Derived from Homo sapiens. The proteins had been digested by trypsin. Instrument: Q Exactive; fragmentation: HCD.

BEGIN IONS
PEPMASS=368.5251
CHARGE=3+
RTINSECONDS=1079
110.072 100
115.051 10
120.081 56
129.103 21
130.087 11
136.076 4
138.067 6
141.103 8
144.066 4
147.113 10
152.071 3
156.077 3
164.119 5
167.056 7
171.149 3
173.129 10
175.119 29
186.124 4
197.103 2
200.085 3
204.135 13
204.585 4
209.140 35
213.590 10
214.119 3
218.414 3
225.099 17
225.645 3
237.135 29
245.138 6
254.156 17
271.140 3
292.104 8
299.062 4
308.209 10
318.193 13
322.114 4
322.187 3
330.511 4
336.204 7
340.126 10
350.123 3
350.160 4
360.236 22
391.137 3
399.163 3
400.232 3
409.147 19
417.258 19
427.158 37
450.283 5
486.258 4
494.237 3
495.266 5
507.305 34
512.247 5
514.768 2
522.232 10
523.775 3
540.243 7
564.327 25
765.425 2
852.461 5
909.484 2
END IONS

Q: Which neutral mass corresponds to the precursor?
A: 1102.553 Da [(m/z − 1.00728) × 3].

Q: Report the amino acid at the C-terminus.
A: R, arginine.

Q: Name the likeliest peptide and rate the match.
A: HSDSLFK[+114.0429]R - firm, 99%

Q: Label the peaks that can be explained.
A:
110.07 → immonium H
120.08 → immonium F
175.12 → y1
197.10 → a2
225.10 → b2
322.11 → b3-18
340.13 → b3
399.16 → a4
400.23 → y2-17
409.15 → b4-18
417.26 → y2
427.16 → b4
512.25 → a5
522.23 → b5-18
540.24 → b5
564.33 → y3

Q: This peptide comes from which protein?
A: Syndecan-2 (SDC2, P34741), residues 135 to 142.